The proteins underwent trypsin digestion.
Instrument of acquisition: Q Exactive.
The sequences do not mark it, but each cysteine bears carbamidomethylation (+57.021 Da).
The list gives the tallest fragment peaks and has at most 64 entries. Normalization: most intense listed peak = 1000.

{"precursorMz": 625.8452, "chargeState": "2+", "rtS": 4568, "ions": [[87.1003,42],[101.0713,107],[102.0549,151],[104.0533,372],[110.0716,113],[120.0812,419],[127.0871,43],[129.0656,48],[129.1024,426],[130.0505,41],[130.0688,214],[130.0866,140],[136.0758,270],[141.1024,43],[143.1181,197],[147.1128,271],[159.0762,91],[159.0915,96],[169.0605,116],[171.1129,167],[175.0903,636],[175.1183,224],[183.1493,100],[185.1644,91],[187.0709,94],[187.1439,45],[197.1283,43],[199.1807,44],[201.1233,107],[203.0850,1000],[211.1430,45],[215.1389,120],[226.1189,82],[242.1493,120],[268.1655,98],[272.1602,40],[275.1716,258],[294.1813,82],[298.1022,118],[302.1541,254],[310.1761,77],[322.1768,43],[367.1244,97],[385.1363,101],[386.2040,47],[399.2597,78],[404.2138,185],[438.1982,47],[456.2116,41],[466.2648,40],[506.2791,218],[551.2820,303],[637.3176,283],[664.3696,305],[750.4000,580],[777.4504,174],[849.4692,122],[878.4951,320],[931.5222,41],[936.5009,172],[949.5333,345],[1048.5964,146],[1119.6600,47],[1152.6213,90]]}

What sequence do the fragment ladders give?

The precursor m/z of 625.8452 at charge 2+ translates to a neutral mass of 1249.676 Da.

y ladder from the C-terminus, baseline water + proton = 19.018:
y1 147.1128: +128.0950 = K
y? 275.1716: +128.0588 = a gap that could be Q, or A + G
y? 404.2138: +129.0422 = E
y? 551.2820: +147.0682 = F
y? 664.3696: +113.0876 = L/I
y? 777.4504: +113.0808 = L/I
y? 878.4951: +101.0447 = T
y? 949.5333: +71.0382 = A
y? 1048.5964: +99.0631 = V
Last y ion to MH+: 202.09 = a gap that could be A + M, or T + T

b series, N-terminal end first, starting from the mass of a proton (1.007):
b2 203.0850: +202.0777 = a gap that could be A + M, or D + S, or T + T
b3 302.1541: +99.0691 = V

These steps get as far as (202.0777 Da)VATLLFE(128.0588 Da)K, leaving the gaps open. Read L as L or I.

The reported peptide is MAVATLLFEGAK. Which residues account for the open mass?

202.0777: MA, 202.078 by calculation
128.0588: GA, 128.059 by calculation
Calculated mass 1249.674 Da; observed 1249.676 Da.

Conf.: 0.99
Peak annotations: {"101.0713": "int GA-CO", "102.0549": "imm(E)", "104.0533": "imm(M)", "120.0812": "imm(F)", "129.0656": "int GA", "129.1024": "y1-H2O", "130.0866": "y1-NH3", "143.1181": "int AV-CO", "147.1128": "y1", "159.0762": "int EG-CO", "169.0605": "int EG-H2O", "171.1129": "int AV", "175.0903": "a2", "187.0709": "int EG", "187.1439": "int TL-CO", "197.1283": "int TL-H2O", "201.1233": "y2-NH3", "203.0850": "b2", "215.1389": "int TL", "242.1493": "int AVA", "272.1602": "int VAT", "275.1716": "y3", "302.1541": "b3", "386.2040": "y4-H2O", "399.2597": "int ATLL", "404.2138": "y4", "466.2648": "y9-H2O^2", "551.2820": "y5", "664.3696": "y6", "777.4504": "y7", "878.4951": "y8", "931.5222": "y9-H2O", "949.5333": "y9", "1048.5964": "y10"}